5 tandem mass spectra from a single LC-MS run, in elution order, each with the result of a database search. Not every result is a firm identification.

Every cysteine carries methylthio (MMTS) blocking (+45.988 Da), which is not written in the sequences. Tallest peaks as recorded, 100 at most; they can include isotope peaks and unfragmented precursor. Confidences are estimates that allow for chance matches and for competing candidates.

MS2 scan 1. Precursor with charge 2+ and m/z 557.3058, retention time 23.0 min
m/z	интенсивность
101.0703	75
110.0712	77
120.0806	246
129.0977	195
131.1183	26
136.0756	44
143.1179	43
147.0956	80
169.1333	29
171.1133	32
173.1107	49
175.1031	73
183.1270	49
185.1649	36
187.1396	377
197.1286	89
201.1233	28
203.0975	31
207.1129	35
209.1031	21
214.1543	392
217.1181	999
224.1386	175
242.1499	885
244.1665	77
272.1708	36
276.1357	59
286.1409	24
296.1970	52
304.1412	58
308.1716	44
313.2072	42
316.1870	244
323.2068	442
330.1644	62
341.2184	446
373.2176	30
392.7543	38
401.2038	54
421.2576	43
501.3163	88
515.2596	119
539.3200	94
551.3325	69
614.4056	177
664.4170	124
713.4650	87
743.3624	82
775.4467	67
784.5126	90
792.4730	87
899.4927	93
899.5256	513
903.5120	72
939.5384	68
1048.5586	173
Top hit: SSFQIVHAPK (confidence 70%) / none of these (confidence 30%)
Fragment ions: 101.07 (imm(Q)), 110.07 (imm(H)), 120.08 (imm(F)), 244.17 (y2+), 551.33 (y5+), 664.42 (y6+), 775.45 (y7-NH3+), 792.47 (y7+), 939.54 (y8+)
Likely also present: TIDAVIKTPR, charge 2, m/z 557.33; its peaks: 272.17 (y2+), 330.16 (b3+), 373.22 (y3+), 401.20 (b4+), 501.32 (y4+), 713.47 (y6+)

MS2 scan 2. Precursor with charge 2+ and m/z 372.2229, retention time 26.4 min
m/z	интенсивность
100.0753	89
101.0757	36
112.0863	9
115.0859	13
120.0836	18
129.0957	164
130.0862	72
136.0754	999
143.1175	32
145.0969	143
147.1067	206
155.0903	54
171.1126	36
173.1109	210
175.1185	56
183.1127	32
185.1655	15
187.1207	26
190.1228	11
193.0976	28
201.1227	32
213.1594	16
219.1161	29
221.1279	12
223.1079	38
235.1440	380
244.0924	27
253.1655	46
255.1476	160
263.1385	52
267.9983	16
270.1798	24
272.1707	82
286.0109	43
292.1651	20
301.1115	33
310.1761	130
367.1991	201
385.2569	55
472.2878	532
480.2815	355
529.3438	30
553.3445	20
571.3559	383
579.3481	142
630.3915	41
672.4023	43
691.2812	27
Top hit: no confident match

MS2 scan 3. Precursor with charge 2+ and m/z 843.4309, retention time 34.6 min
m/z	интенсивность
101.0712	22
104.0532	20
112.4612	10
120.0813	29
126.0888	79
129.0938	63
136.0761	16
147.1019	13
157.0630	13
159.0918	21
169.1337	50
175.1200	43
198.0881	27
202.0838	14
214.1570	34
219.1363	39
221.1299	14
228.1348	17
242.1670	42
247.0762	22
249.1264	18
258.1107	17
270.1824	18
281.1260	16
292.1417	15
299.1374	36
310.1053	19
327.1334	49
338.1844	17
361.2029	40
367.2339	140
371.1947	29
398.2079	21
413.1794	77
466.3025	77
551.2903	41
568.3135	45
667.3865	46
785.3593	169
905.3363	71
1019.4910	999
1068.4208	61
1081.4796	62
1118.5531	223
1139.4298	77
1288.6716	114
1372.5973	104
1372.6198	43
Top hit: unassigned

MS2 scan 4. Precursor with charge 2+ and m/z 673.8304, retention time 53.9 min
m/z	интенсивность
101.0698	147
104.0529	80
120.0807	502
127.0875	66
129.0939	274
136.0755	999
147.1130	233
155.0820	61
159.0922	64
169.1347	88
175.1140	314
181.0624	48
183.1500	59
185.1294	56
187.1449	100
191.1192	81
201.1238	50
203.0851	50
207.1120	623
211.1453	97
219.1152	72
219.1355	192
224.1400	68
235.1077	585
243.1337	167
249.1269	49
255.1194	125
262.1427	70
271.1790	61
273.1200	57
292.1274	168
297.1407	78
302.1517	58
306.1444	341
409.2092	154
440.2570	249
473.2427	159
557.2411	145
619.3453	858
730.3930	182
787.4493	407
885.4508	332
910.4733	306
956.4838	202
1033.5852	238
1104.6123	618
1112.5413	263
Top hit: YAAMYQPLFDK (confidence 80%) / none of these (confidence 20%)
Fragment ions: 101.07 (imm(Q)), 104.05 (imm(M)), 120.08 (imm(F)), 136.08 (imm(Y)), 147.11 (y1+), 183.15 (internal PL-CO), 203.09 (internal AM), 207.11 (a2+), 211.15 (internal PL), 235.11 (b2+), 262.14 (y2+), 292.13 (internal YQ), 306.14 (b3+), 409.21 (y3+), 473.24 (internal PLFD), 619.35 (y5+), 910.47 (y7+), 1112.54 (y9+)

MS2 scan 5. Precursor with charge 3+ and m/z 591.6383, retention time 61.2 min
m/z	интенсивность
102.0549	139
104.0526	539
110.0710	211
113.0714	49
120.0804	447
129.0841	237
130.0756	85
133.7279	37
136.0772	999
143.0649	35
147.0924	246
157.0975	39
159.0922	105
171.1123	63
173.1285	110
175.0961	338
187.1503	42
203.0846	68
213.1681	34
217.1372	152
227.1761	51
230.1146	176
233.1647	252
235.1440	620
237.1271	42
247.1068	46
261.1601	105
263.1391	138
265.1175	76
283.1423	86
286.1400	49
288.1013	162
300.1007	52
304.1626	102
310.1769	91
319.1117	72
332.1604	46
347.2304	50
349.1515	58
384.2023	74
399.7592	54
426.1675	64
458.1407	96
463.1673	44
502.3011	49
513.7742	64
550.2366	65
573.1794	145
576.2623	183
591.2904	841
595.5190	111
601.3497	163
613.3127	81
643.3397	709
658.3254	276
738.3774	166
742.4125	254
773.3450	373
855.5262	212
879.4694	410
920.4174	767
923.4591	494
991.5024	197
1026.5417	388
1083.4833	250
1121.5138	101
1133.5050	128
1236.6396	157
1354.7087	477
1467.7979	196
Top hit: SSMITQVFHVPLEER (confidence 98%)
Mass error: +0.2 ppm | Matched intensity: 31% | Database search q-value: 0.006
Fragment ions: 102.05 (imm(E)), 104.05 (imm(M)), 110.07 (imm(H)), 120.08 (imm(F)), 288.10 (b3-H2O+), 304.16 (y2+), 384.20 (internal VFH), 513.77 (y8++), 643.34 (y5+), 742.41 (y6+), 879.47 (y7+), 1026.54 (y8+), 1236.64 (y10-NH3+), 1354.71 (y11+), 1467.80 (y12+)

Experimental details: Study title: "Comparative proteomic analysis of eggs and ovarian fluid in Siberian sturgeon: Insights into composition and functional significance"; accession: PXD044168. The sample was prepared from Acipenser baerii. Comparative proteomic study of eggs and ovarian fluid collected from the same five hormonally stimulated Siberian sturgeon females in the spawning season. The aim was to characterise the protein composition of both materials and identify differentially abundant proteins and their functions. The protein sample was treated with trypsin for digestion. Instrument: Orbitrap Exploris 480.